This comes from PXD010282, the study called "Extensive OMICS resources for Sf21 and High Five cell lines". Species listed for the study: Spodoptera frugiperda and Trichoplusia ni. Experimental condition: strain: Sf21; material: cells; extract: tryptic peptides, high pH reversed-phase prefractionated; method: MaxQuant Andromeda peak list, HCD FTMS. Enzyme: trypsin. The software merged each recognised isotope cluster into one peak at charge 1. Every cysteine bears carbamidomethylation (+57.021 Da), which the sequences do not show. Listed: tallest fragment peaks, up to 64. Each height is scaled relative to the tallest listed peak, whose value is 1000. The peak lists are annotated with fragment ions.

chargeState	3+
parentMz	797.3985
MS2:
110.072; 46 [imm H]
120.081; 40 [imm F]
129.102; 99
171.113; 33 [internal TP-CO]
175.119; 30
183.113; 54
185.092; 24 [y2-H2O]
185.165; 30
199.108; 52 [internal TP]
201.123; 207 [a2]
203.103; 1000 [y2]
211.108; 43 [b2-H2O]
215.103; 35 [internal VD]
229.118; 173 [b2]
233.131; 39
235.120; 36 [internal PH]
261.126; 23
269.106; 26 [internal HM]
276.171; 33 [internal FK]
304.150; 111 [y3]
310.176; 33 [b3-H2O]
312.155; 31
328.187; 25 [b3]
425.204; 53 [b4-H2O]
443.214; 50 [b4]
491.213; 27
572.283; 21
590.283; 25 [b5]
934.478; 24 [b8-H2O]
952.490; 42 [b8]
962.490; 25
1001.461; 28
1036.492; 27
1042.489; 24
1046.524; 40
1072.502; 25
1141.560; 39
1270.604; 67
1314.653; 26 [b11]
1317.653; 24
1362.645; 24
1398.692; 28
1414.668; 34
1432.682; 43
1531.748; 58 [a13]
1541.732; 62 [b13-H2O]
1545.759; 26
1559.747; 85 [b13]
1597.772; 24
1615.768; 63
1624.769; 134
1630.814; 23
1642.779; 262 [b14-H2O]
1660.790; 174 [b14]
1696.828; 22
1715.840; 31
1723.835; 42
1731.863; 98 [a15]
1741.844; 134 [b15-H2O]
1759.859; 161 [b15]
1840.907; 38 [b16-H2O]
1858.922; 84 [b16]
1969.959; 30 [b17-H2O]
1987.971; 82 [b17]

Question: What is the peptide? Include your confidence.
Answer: EVVDFKPHPQHMNTVVEVTPS
Assignment confidence: 99%
Other possibilities: nothing close

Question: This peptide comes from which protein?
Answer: mitogen-activated protein kinase (LOC118270255, A0A9R0D697, Spodoptera frugiperda), residues 340 to 360 (other genes whose proteins hold it: 1).

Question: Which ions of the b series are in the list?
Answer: b2, b3, b4, b5, b8, b11, b13, b14, b15, b16 and b17.